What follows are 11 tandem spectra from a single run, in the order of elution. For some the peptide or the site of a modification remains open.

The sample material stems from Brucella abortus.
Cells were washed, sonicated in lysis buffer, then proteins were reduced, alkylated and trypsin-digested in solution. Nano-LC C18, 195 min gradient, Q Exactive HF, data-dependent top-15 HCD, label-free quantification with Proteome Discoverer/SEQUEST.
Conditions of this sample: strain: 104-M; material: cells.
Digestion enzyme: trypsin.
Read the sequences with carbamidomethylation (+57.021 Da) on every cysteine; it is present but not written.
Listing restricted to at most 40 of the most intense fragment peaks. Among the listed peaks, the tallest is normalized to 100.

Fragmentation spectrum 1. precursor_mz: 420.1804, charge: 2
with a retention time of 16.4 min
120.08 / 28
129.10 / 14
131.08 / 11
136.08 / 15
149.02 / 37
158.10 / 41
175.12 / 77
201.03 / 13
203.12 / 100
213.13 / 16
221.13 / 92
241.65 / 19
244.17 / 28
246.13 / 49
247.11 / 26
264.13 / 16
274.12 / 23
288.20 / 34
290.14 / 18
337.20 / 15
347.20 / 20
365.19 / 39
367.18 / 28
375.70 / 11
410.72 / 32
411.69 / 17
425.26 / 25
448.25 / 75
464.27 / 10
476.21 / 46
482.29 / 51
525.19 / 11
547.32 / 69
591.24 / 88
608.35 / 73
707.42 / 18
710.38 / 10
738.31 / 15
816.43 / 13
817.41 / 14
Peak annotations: 120.08 imm(F); 175.12 y1; 221.13 a2; 290.14 y2; 476.21 y4; 591.24 y5; 738.31 y6
Best match: TFDGEDR
Estimated probability: 0.95
Calculated mass: 838.3457 Da
Matched intensity: 27%
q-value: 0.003
Organism: Brucella abortus

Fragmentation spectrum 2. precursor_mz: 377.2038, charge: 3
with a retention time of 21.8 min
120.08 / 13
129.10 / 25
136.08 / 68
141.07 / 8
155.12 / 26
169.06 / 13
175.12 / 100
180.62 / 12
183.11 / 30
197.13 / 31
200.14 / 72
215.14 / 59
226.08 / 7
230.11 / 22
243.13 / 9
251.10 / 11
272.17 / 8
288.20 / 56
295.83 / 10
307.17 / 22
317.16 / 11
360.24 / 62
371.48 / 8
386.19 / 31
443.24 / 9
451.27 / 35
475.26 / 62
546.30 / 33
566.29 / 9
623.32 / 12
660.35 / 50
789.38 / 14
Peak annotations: no assignments
Best match: not identified

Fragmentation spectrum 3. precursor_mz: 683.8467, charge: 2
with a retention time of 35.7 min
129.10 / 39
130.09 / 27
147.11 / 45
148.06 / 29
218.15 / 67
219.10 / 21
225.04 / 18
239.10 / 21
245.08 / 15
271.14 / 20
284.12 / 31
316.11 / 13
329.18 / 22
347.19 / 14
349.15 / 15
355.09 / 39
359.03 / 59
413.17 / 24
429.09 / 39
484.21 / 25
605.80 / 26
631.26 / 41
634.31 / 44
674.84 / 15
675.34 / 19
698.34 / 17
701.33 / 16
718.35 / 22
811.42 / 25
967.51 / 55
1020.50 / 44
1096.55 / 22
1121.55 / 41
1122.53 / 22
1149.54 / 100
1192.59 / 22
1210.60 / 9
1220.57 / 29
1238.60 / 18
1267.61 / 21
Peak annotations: no assignments
Best match: unassigned

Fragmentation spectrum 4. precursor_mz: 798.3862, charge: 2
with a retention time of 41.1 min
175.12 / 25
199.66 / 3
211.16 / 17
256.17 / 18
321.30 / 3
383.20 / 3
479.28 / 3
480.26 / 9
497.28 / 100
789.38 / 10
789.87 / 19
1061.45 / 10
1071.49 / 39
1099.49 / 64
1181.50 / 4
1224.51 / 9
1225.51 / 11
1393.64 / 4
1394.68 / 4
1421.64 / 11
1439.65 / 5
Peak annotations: no assignments
Best match: no confident match

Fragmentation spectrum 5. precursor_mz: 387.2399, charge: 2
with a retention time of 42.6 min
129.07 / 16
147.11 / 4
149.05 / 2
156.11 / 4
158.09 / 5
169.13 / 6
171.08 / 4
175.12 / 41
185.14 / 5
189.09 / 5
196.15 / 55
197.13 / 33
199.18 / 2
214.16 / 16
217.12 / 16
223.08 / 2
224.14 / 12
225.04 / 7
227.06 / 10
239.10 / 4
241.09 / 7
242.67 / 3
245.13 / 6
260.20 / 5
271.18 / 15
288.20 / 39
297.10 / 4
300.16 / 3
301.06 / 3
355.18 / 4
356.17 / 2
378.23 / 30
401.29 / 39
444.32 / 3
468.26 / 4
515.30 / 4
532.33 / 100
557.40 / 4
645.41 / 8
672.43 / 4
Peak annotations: no assignments
Best match: unknown

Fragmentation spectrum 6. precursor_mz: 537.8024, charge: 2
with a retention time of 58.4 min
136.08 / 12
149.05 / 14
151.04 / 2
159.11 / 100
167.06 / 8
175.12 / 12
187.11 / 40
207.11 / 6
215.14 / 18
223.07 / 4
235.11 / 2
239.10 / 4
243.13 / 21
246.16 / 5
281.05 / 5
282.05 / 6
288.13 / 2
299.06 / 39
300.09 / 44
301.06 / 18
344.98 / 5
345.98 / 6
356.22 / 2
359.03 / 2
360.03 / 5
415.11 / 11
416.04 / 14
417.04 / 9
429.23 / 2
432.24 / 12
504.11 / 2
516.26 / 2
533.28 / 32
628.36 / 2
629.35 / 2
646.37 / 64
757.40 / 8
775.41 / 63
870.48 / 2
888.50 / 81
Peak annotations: no assignments
Best match: unknown

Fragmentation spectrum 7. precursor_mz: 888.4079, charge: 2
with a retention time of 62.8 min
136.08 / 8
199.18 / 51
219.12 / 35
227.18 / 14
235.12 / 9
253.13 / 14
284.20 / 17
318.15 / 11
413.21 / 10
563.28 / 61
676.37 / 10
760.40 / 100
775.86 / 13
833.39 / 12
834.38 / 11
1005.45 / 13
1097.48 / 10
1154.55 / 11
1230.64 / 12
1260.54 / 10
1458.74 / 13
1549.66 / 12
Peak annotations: no assignments
Best match: no confident match

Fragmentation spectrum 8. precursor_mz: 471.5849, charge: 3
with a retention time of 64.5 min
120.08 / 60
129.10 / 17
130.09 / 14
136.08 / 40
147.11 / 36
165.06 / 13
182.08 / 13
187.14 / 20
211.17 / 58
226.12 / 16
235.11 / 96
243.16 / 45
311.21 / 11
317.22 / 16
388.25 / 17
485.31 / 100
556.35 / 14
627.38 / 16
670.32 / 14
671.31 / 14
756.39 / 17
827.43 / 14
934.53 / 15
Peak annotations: no assignments
Best match: not identified

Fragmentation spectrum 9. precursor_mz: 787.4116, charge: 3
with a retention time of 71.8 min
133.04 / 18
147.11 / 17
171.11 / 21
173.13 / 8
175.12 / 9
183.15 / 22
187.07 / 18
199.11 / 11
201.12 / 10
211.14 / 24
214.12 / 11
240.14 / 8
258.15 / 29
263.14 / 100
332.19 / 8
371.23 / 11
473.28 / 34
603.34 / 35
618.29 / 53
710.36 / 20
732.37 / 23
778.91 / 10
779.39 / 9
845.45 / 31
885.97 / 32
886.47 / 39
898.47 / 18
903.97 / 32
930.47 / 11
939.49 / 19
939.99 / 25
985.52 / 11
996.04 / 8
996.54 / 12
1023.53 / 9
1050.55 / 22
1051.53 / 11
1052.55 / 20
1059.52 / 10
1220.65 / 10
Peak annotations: no assignments
Best match: unknown

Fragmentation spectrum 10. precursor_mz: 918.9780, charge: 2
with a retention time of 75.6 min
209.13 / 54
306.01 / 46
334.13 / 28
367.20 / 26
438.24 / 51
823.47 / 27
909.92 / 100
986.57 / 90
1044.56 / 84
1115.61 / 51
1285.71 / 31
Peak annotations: 334.13 b3; 986.57 y9; 1115.61 y10
Best match: MAMIFQEPMTALNLVK
Estimated probability: 0.60

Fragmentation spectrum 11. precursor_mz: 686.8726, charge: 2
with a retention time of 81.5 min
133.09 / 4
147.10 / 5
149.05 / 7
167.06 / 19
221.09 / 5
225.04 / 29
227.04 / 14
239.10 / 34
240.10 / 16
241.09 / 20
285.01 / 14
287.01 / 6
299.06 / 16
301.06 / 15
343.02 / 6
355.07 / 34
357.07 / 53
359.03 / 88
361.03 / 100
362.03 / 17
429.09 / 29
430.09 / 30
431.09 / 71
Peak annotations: no assignments
Best match: unassigned